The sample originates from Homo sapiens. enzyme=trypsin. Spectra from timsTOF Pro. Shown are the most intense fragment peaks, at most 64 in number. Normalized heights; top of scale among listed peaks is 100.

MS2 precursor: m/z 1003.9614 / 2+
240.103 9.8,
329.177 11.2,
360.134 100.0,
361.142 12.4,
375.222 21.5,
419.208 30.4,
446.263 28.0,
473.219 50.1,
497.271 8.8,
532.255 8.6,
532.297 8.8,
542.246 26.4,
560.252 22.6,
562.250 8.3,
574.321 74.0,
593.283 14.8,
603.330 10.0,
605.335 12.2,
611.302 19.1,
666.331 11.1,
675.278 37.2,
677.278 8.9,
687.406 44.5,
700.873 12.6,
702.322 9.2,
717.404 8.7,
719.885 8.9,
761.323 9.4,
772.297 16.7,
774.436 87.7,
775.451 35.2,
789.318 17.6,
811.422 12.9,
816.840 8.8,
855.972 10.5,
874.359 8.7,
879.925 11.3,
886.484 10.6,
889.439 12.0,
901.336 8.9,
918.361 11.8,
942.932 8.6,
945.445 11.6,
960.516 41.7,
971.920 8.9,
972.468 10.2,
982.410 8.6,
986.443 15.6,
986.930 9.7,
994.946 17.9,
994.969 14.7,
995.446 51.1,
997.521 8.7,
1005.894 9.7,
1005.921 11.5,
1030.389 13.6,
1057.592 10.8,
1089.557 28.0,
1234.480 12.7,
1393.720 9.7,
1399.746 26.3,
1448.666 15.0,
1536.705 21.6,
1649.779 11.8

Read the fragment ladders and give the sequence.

Precursor m/z = 1003.9614, charge = 2+, neutral mass = 2005.908 Da.

Reading the y ions from the C-terminus, with water plus a proton (19.018) as the start:
y 375.222: +356.204 = a gap of unknown composition
y 446.263: +71.041 = A
y 574.321: +128.058 = Q
y 687.406: +113.085 = L/I
y 774.436: +87.030 = S
y 960.516: +186.080 = W
y 1089.557: +129.041 = E
From: last y ion; to: whole peptide (MH+); difference: 917.36 = a gap of unknown composition

Reading from the N-terminal end, the b series starts at a proton (1.007):
b 360.134: +359.127 = a gap of unknown composition
b 473.219: +113.085 = L/I
b 560.252: +87.033 = S
b 675.278: +115.026 = D
b 789.318: +114.040 = N
b 918.361: +129.043 = E

Putting the steps together: [359.127]LSDNEEWSLQA[356.204]. This is not a full sequence. Read L as L or I.

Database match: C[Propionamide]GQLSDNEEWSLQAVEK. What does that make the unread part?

359.127 Da is C[Propionamide]GQ, whose residues add up to 359.126.
356.204 Da is VEK, whose residues add up to 356.206.
Its calculated mass is 2005.905 Da, and the precursor gives 2005.908.

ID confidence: confident
Interpreted peaks:
- 360.134: b3
- 375.222: y3
- 446.263: y4
- 473.219: b4
- 532.255: a5
- 542.246: b5-H2O
- 560.252: b5
- 574.321: y5
- 675.278: b6
- 687.406: y6
- 761.323: a7
- 772.297: b7-NH3
- 774.436: y7
- 789.318: b7
- 879.925: y15-NH3(2+)
- 901.336: b8-NH3
- 918.361: b8
- 960.516: y8
- 994.946: prec-H2O(2+)
- 995.446: prec-NH3(2+)
- 1030.389: b9-NH3
- 1089.557: y9